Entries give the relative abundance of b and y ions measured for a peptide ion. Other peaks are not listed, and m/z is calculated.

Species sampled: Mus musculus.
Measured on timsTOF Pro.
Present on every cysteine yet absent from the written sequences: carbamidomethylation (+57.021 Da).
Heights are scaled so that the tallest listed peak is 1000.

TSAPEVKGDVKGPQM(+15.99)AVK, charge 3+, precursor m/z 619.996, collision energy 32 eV
357.18 ... 203 b4
373.70 ... 355 y7 2+
437.74 ... 197 y8 2+
464.25 ... 286 y4
486.22 ... 179 b5
487.28 ... 234 y9 2+
556.80 ... 300 b11 2+
573.30 ... 166 y11 2+
585.29 ... 176 b6
585.31 ... 217 b12 2+
637.35 ... 207 y12 2+
686.88 ... 369 y13 2+
689.37 ... 345 y6
713.38 ... 238 b7
746.39 ... 734 y7
799.93 ... 1000 y15 2+
806.90 ... 266 b16 2+
835.45 ... 455 y16 2+
856.44 ... 297 b17 2+
874.48 ... 203 y8
878.97 ... 252 y17 2+
885.43 ... 328 b9
973.55 ... 148 y9
1088.58 ... 93 y10

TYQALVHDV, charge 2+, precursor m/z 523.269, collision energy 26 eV
370.17 ... 1000 y3
393.18 ... 849 b3
464.21 ... 442 b4
469.24 ... 360 y4
577.30 ... 651 b5
582.32 ... 616 y5
653.36 ... 698 y6
781.42 ... 872 y7
813.43 ... 558 b7
944.48 ... 453 y8

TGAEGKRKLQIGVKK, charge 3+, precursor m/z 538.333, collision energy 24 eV
414.74 ... 637 b8 2+
471.28 ... 637 b9 2+
535.36 ... 569 y9 2+
544.27 ... 373 b6
599.41 ... 726 y10 2+
627.92 ... 696 y11 2+
669.90 ... 1000 b13 2+
672.44 ... 490 y6
692.44 ... 431 y12 2+
700.37 ... 618 b7
727.96 ... 177 y13 2+
733.94 ... 579 b14 2+
756.47 ... 745 y14 2+

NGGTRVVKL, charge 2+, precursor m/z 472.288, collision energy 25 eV
359.27 ... 620 y3
486.24 ... 1000 b5
684.38 ... 887 b7
772.50 ... 747 y7
829.53 ... 803 y8

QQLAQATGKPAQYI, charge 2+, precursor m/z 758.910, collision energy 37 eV
295.17 ... 223 y2
370.21 ... 787 b3
423.22 ... 487 y3
441.25 ... 325 b4
494.26 ... 107 y4
569.30 ... 223 b5
591.31 ... 1000 y5
640.34 ... 294 b6
719.41 ... 365 y6
741.39 ... 355 b7
776.43 ... 584 y7
798.41 ... 269 b8
877.48 ... 797 y8
926.51 ... 259 b9
948.51 ... 477 y9
1076.57 ... 447 y10
1094.60 ... 167 b11

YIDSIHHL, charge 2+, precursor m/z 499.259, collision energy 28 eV
392.18 ... 83 b3
406.22 ... 193 y3
479.21 ... 150 b4
519.30 ... 193 y4
592.30 ... 22 b5
606.34 ... 204 y5
721.36 ... 1000 y6
729.36 ... 80 b6
834.45 ... 326 y7
866.42 ... 124 b7

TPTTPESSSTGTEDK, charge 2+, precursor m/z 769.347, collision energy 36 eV
300.16 ... 632 b3
391.18 ... 915 y3
401.20 ... 1000 b4
549.25 ... 509 y5
650.30 ... 594 y6
714.33 ... 783 b7
737.33 ... 274 y7
801.36 ... 566 b8
824.36 ... 425 y8
888.39 ... 660 b9
911.40 ... 311 y9
1040.44 ... 358 y10

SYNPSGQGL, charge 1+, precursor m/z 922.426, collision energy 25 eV
549.23 ... 107 b5
558.29 ... 1000 y6
606.25 ... 316 b6
672.33 ... 235 y7
734.31 ... 408 b7
791.33 ... 158 b8

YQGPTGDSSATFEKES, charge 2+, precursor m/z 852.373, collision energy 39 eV
349.15 ... 963 b3
363.19 ... 741 y3
492.23 ... 907 y4
604.27 ... 1000 b6
639.30 ... 481 y5
719.30 ... 759 b7
740.35 ... 833 y6
811.38 ... 944 y7

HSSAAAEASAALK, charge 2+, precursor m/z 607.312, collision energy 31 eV
312.13 ... 519 b3
331.23 ... 500 y3
383.17 ... 557 b4
402.27 ... 821 y4
454.20 ... 481 b5
489.30 ... 368 y5
525.24 ... 585 b6
560.34 ... 443 y6
654.28 ... 519 b7
689.38 ... 462 y7
725.32 ... 358 b8
760.42 ... 406 y8
812.35 ... 217 b9
831.46 ... 1000 y9
883.39 ... 198 b10
902.49 ... 226 y10
954.43 ... 727 b11
989.53 ... 377 y11
1067.51 ... 255 b12
1076.56 ... 85 y12